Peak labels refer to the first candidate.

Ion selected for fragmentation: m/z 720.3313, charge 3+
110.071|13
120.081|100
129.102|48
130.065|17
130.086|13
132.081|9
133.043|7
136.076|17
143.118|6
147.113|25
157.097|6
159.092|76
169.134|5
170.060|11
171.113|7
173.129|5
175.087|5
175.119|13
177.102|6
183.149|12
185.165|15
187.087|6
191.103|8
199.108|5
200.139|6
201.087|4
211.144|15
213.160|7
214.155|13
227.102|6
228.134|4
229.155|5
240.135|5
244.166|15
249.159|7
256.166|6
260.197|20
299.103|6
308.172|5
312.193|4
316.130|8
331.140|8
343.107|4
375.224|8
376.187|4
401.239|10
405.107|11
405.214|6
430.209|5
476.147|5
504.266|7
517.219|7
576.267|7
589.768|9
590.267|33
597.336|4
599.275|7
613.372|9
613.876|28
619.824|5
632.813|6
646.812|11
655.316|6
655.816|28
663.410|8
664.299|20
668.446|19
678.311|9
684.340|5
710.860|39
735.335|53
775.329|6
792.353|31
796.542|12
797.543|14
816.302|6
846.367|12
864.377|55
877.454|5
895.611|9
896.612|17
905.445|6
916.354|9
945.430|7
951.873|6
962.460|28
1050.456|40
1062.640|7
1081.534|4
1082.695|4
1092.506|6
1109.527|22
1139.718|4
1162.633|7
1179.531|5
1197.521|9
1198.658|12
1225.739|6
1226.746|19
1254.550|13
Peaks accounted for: y1 = 147.11; y2 = 260.20; y3 = 375.22; y4 = 504.27; y5 = 664.30; y6 = 735.34; y7 = 864.38; y8 = 1050.46; y9 = 1197.52; y10 = 1254.55; b3 = 405.21; b6 = 678.31; b7 = 792.35; b8 = 905.45; b9 = 962.46; b10 = 1109.53; y1-H2O = 129.10; y1-NH3 = 130.09; y7-H2O = 846.37; y8-NH3^2 = 517.22; b2-H2O = 240.14; b7-NH3 = 775.33; b9-NH3 = 945.43; b10-NH3 = 1092.51; a10 = 1081.53; int. LG-CO = 143.12; int. LG = 171.11; int. NL-CO = 200.14; int. EA = 201.09; int. NL = 228.13; int. WE = 316.13; int. C(+57.02)ED = 405.11; int. AC(+57.02)ED = 476.15; immonium F = 120.08; immonium C(cam) = 133.04; immonium W = 159.09
Best match: KEFSGENLGFWEAC(+57.02)EDLK (confidence 99%)
Mods: carbamidomethylation on C14; Chemical formula: C96H139N23O32S; Precursor mass error: +2.0 ppm; Share of listed intensity explained: 52%; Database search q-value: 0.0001; Protein: Regulator of G-protein signaling 9 (RGS9, O46469); Residues: 319-336; Organism: Bos taurus; Observed mass: 2157.972 Da; Residues whose order the peaks leave open: K1-F3, S4-E6

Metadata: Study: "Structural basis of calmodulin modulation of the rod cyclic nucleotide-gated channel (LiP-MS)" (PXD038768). Source organism: Bos taurus. Enzyme: trypsin. Run on Orbitrap Exploris 480, fragmented with HCD.